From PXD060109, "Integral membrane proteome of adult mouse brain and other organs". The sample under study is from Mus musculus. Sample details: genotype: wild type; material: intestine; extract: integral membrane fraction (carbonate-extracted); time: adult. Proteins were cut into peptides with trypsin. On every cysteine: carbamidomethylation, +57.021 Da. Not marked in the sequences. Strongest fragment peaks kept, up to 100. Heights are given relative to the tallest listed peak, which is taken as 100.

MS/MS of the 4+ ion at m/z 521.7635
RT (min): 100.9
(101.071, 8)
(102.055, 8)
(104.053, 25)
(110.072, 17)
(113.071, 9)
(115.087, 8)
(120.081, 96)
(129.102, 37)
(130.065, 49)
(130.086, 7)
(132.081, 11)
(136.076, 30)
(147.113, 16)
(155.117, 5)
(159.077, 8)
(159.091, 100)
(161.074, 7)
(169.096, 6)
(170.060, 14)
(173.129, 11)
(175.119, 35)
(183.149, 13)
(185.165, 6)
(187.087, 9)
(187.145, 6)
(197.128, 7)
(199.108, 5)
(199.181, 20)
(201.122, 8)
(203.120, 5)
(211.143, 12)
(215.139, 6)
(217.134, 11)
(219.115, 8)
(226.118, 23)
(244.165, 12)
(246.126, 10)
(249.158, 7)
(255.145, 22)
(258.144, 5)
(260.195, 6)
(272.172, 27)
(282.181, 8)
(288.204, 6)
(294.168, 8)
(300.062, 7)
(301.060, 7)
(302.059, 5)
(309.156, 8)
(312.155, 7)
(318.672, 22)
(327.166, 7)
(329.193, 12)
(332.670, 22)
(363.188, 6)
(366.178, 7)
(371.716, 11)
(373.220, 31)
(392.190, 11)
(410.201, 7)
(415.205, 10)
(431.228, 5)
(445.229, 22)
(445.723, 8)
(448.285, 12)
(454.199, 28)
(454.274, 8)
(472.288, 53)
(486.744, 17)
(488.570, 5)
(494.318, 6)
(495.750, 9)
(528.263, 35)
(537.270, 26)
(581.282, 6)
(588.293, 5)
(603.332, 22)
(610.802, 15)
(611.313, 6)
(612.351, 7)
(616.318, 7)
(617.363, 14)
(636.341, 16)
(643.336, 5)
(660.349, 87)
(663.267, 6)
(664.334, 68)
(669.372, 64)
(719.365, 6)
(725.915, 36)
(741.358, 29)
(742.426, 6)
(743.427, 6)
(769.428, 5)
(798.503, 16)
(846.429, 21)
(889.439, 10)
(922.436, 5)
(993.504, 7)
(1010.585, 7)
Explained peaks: {"Q immonium": 101.071, "M immonium": 104.053, "H immonium": 110.072, "F immonium": 120.081, "W immonium": 159.091, "int. VT-CO": 173.129, "y1": 175.119, "int. PL-CO": 183.149, "int. TP": 199.108, "int. VT": 201.122, "int. PL": 211.143, "int. PQ": 226.118, "y2-NH3": 255.145, "y2": 272.172, "b2": 294.168, "int. PQT-H2O": 309.156, "int. PQT": 327.166, "b5²⁺": 332.670, "y3": 373.220, "y7-NH3²⁺": 415.205, "b7²⁺": 445.229, "b3": 454.199, "y4-H2O": 454.274, "y4": 472.288, "b8-H2O²⁺": 486.744, "b8²⁺": 495.750, "b9-H2O²⁺": 537.270, "y5": 603.332, "b10-H2O²⁺": 610.802, "a5": 636.341, "y6": 660.349, "b5": 664.334, "b12²⁺": 741.358, "y7": 846.429, "b7": 889.439, "y8": 993.504}
Sequence: RHCPLPQTTFWGMVTPR
Confidence: high
Alternative assignments: none
PTMs: only the fixed ones; Formula: C93H142N28O23S2; Intensity explained: 56%; Bond coverage: 13 of 16; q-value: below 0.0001; Protein: Sterol O-acyltransferase 2 (Soat2, O88908); Species: Mus musculus; Precursor neutral mass: 2083.025 Da; Order taken from the database: R1-H2, P4-L5, P6-Q7